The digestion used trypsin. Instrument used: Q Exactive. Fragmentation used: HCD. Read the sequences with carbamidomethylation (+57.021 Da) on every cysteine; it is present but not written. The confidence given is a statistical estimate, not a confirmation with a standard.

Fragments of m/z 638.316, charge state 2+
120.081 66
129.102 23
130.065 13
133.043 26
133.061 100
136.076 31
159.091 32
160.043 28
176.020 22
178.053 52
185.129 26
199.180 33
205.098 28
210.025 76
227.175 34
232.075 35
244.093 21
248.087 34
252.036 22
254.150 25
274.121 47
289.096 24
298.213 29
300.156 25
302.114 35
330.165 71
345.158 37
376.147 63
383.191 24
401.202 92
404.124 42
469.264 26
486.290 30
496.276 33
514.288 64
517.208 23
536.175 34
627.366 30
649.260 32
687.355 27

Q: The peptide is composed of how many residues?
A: 12 residues long.

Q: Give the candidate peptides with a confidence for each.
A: TDLALILCAGDN
ID confidence: 99%

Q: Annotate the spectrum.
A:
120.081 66 ?
129.102 23 ?
130.065 13 ?
133.043 26 Imm-C(cam)
133.061 100 y(1)
136.076 31 ?
159.091 32 ?
160.043 28 ?
176.020 22 ?
178.053 52 ?
185.129 26 ?
199.180 33 ?
205.098 28 ?
210.025 76 ?
227.175 34 ?
232.075 35 ?
244.093 21 int AGD
248.087 34 y(2)
252.036 22 ?
254.150 25 ?
274.121 47 ?
289.096 24 int CAG
298.213 29 int LAL
300.156 25 int DLA
302.114 35 ?
330.165 71 b(3)
345.158 37 int LCA
376.147 63 y(4)
383.191 24 b(4)-H2O
401.202 92 b(4)
404.124 42 int CAGD
469.264 26 ?
486.290 30 a(5)
496.276 33 b(5)-H2O
514.288 64 b(5)
517.208 23 ?
536.175 34 y(5)
627.366 30 b(6)
649.260 32 y(6)
687.355 27 ?

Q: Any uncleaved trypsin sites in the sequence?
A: No site was missed.

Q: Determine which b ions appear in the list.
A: b3, b4, b5 and b6.

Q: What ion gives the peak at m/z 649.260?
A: Peak m/z 649.260 -> y(6): the last 6 residues (LCAGDN), charge 1+.

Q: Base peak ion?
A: The annotation at m/z 133.061 is y(1), which stands for the last residue (N), charge 1+.